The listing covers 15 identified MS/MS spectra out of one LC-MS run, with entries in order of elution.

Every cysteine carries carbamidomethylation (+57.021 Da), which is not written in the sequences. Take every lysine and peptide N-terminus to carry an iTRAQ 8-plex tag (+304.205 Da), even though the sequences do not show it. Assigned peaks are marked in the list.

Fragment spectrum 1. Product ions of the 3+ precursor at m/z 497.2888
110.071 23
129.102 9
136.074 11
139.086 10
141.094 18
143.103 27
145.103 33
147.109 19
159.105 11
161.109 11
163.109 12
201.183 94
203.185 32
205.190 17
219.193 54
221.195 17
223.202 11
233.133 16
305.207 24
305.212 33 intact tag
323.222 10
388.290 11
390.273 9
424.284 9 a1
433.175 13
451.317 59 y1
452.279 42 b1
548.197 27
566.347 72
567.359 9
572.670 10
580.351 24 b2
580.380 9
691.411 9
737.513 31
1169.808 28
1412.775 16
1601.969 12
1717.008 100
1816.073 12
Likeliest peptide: FQTTQEK (prob. 0.90)
Modified residues: only the fixed ones
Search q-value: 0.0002
Residues whose order the peaks leave open: T3-E6

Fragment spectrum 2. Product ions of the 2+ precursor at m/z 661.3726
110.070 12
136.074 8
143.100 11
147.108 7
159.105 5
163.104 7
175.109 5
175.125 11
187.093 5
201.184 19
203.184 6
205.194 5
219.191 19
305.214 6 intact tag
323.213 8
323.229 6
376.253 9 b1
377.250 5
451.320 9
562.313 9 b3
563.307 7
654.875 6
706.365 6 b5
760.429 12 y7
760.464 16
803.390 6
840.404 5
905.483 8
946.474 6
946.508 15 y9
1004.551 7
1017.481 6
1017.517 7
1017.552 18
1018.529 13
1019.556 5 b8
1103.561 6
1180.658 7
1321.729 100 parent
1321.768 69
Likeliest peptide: AADGSVLTQR (prob. 0.90)
Modified residues: only the fixed ones
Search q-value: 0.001
Residues whose order the peaks leave open: A2-D3, G4-S5, V6-T8, Q9-R10

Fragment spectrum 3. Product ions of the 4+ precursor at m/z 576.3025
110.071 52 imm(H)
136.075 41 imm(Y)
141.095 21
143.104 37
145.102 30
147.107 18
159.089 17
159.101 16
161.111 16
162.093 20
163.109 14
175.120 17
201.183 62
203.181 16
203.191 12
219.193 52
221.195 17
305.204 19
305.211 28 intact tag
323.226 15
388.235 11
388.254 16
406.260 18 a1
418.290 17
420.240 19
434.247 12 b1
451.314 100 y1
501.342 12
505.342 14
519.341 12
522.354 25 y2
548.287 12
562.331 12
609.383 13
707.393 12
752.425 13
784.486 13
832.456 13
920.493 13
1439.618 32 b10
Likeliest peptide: EGDTVSMHYDPMIAK (prob. 0.90)
Modified residues: only the fixed ones
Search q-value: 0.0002
Residues whose order the peaks leave open: G2-D10, P11-I13

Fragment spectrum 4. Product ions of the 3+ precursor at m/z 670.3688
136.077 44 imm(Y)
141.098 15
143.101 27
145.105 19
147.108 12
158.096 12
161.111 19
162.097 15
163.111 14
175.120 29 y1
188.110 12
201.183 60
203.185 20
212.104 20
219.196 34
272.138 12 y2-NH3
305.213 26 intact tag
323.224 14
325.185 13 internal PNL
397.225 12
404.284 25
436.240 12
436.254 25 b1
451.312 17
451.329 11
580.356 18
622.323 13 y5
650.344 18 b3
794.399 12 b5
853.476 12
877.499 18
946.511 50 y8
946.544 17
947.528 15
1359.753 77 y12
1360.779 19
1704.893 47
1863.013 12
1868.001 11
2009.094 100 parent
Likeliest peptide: MVDSGLRPNLAVYNR (prob. 0.90)
Modified residues: only the fixed ones
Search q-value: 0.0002
Residues whose order the peaks leave open: V2-D3, S4-G5, L6-R7, P8-L10, A11-N14

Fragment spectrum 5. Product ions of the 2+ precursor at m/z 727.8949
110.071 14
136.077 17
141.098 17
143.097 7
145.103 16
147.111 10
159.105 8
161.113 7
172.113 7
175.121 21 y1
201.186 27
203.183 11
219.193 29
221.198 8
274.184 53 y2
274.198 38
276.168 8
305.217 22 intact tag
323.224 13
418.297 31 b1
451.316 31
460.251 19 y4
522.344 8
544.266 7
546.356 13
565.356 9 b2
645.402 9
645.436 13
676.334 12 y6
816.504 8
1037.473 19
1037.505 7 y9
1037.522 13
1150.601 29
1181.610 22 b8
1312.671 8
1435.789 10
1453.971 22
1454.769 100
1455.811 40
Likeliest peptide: IFVDTDADVR (prob. 0.99)
Modified residues: only the fixed ones
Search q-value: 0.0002
Residues whose order the peaks leave open: V3-D4, T5-D6, A7-D8

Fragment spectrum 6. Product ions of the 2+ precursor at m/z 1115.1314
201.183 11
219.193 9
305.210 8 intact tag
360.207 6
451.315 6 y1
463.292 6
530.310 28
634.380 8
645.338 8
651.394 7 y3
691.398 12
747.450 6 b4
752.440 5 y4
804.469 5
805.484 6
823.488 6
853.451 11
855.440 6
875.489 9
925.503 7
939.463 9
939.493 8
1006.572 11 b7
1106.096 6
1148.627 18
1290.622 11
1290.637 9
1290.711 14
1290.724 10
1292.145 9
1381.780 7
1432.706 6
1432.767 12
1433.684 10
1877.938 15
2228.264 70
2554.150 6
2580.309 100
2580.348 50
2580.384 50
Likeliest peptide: TVELTGTSEAIATAEK (prob. 0.90)
Modified residues: only the fixed ones
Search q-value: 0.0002
Residues whose order the peaks leave open: T1-L4, T5-T7, S8-A12, A14-E15

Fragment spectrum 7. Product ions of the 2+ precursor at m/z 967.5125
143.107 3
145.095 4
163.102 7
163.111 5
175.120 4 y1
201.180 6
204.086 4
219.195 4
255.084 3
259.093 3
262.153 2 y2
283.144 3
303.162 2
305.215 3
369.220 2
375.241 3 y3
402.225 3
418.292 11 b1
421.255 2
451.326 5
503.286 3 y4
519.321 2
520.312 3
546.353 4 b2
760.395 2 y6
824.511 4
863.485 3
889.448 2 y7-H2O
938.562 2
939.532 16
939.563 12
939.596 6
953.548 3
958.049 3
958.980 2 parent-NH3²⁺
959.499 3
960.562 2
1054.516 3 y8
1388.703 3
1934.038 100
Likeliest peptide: LQGNYFFQEQLSR (prob. 0.90)
Modified residues: only the fixed ones
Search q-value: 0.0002
Residues whose order the peaks leave open: G3-Y5, Q8-E9

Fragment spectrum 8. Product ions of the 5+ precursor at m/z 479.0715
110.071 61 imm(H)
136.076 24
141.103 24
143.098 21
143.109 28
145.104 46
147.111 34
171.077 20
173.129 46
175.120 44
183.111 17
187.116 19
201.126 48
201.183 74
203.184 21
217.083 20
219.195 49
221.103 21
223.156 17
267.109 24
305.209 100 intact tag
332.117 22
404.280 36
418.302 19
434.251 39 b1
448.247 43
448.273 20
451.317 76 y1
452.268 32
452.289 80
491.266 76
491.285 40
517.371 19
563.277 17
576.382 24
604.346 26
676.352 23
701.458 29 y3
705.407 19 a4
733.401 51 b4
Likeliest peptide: EGLEVTDDVSIVEHLK (prob. 0.90)
Modified residues: only the fixed ones
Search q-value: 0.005
Residues whose order the peaks leave open: G2-E4, V5-E13, H14-L15

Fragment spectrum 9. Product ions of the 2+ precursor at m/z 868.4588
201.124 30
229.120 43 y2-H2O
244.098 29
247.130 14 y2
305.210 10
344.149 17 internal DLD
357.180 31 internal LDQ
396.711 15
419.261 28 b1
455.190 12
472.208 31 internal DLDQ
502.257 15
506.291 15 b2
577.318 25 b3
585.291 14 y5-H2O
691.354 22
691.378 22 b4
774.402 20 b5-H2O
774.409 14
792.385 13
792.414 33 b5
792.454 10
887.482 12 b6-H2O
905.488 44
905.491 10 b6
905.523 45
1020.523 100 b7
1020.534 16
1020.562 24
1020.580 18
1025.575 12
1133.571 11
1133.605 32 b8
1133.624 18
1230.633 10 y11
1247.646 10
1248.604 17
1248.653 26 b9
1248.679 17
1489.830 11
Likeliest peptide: NSANTIDLDQLDI (prob. 0.99)
Modified residues: only the fixed ones
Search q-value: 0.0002
Residues whose order the peaks leave open: Q10-L11, D12-I13

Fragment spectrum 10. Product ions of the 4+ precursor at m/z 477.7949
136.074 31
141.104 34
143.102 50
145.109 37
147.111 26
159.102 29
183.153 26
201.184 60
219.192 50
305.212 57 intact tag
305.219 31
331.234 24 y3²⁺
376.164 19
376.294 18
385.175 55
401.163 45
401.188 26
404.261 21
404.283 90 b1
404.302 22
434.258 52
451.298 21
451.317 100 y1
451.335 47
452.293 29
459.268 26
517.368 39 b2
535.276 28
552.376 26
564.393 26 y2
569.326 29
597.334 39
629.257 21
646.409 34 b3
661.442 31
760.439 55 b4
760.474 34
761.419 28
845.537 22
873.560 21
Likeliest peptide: VLENLVSSTPLK (prob. 0.99)
Modified residues: only the fixed ones
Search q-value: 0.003
Residues whose order the peaks leave open: L5-T9

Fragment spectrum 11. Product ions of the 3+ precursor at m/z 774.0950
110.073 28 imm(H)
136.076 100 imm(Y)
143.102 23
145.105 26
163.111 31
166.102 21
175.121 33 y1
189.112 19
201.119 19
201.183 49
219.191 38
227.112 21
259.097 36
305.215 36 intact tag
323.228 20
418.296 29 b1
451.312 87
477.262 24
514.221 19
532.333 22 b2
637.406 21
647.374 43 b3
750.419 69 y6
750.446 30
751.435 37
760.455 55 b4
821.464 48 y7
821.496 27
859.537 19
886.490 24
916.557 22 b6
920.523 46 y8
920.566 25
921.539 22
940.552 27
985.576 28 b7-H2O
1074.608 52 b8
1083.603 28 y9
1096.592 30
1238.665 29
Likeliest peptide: LNDIVGSAYYVAPEVLHR (prob. 0.99)
Modified residues: only the fixed ones
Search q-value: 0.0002
Residues whose order the peaks leave open: V5-G6, S7-A8, P13-H17

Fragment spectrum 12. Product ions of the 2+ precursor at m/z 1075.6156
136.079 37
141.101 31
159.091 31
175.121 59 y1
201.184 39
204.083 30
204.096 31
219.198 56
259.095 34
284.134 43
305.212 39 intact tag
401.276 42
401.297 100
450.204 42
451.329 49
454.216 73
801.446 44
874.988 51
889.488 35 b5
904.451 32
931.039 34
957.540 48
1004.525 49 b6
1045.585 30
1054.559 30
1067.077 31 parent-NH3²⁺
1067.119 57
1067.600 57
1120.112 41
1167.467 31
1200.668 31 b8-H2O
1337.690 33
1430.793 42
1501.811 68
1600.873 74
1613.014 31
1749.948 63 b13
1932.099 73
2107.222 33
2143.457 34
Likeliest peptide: LEGERDITLGFVDLLR (prob. 0.90)
Modified residues: only the fixed ones
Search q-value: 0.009
Residues whose order the peaks leave open: L1-R5, I7-D13

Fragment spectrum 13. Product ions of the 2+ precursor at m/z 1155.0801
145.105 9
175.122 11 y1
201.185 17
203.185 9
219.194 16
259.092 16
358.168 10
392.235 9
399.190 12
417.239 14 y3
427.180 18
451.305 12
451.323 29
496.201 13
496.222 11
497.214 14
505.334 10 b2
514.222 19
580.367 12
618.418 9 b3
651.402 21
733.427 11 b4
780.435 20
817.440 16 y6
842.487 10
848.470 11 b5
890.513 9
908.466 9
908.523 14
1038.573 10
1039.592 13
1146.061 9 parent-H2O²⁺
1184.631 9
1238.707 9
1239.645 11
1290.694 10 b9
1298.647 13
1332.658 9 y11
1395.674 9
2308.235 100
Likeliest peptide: SLIDDEAELSDWVDEIR (prob. 0.90)
Modified residues: only the fixed ones
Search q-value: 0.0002
Residues whose order the peaks leave open: S1-L2, A7-L9, S10-D11, W12-D14, E15-I16

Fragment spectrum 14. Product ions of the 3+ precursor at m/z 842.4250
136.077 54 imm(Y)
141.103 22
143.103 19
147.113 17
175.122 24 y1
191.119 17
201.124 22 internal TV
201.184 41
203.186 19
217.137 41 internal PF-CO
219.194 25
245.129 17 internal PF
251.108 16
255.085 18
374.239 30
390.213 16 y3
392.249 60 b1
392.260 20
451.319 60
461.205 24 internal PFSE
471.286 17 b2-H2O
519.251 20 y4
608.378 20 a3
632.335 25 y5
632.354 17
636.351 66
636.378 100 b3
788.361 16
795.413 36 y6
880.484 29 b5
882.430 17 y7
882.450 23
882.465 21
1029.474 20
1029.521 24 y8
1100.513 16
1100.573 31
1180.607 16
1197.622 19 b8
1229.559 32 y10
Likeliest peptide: SPFPFSETVEAFSYLETNR (prob. 0.99)
Modified residues: only the fixed ones
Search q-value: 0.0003
Residues whose order the peaks leave open: P2-F3, P4-F5, S6-T8, E10-A11, T17-N18

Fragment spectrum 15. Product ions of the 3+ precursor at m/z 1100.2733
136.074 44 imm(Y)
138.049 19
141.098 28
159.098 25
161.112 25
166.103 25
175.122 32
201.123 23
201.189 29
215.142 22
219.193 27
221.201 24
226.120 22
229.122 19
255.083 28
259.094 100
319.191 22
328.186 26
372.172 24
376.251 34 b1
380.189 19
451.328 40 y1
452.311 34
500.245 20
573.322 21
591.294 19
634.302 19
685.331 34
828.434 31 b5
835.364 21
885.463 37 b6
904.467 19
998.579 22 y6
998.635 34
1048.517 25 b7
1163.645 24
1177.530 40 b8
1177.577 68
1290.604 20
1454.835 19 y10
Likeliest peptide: AMSAYGYEIVQTLIVDIEPDVHVK (prob. 0.90)
Modified residues: only the fixed ones
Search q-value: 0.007
Residues whose order the peaks leave open: M2-Y5, I9-I14, V15-E18, P19-V23

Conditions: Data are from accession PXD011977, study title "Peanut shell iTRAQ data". Sample origin: Arachis hypogaea. Sample details: run type: fraction series; material: shell; extract: high-pH reversed-phase peptide fraction; itraq channels: mixed treatment conditions. The digesting enzyme was trypsin. The data come from TripleTOF 5600.